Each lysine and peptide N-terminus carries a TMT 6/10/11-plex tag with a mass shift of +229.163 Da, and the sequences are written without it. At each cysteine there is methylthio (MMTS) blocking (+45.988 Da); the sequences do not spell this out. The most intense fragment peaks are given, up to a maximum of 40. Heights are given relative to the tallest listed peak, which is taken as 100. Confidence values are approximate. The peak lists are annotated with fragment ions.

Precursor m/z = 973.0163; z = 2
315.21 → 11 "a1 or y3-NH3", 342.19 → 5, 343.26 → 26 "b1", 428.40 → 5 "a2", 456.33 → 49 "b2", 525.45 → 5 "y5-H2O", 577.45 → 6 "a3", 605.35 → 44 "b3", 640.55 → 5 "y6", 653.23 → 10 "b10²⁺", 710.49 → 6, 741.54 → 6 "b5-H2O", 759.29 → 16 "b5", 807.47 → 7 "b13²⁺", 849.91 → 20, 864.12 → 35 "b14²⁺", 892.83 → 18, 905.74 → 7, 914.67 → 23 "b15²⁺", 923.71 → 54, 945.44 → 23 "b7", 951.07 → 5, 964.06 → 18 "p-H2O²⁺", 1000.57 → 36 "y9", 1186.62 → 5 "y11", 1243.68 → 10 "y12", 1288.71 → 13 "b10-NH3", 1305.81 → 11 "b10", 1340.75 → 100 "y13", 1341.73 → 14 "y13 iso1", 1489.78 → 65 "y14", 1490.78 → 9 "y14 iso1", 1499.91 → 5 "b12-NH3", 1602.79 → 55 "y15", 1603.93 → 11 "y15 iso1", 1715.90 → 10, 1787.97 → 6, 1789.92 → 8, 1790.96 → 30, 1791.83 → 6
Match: ILCPGGEGFRPNPITV 0.99
Mass error: +0.8 ppm
Protein: Fibrillin-1 (FBN1, P35555)
Protein positions: 1587-1602
Termini: one end was not made by the enzyme

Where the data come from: The sample originates from Homo sapiens. Experimental condition: material: decellularised tumour scaffold; clinical group: myxoid liposarcoma. Digested with trypsin. Precursors were fragmented using CID; instrument: Orbitrap Fusion. Fragment tolerance: 0.5 m/z.